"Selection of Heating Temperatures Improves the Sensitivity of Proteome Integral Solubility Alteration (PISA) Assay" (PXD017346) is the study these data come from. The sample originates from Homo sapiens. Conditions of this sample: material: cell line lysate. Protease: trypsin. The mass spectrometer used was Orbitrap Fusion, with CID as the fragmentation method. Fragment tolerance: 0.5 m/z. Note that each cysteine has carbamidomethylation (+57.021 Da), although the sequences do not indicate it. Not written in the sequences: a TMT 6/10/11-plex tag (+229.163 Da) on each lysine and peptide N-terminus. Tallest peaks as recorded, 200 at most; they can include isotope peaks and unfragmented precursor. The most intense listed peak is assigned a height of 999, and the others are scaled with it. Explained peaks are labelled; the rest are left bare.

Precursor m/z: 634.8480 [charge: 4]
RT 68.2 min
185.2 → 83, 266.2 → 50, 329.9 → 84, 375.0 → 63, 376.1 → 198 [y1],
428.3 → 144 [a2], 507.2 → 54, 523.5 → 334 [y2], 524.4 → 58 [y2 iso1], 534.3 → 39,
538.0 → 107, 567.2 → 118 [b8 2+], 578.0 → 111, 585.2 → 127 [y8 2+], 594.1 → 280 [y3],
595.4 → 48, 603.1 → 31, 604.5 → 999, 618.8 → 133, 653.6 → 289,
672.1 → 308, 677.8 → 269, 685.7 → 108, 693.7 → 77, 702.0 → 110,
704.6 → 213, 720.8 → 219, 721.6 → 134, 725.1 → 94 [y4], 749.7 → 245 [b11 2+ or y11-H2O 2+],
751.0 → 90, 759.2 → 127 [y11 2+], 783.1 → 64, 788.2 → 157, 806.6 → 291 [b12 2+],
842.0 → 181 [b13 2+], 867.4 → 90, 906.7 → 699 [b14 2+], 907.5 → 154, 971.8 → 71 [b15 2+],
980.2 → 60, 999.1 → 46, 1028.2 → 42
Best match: LLVEHQAISFMLAEMAM[Oxidation]K
Posterior probability: 0.50
Other contenders: LLVEHQAISFMLAEM[Oxidation]AMK (0.45)
These differ only in where the modification sits.
Protein's organism: Homo sapiens
Precursor neutral mass: 2535.363 Da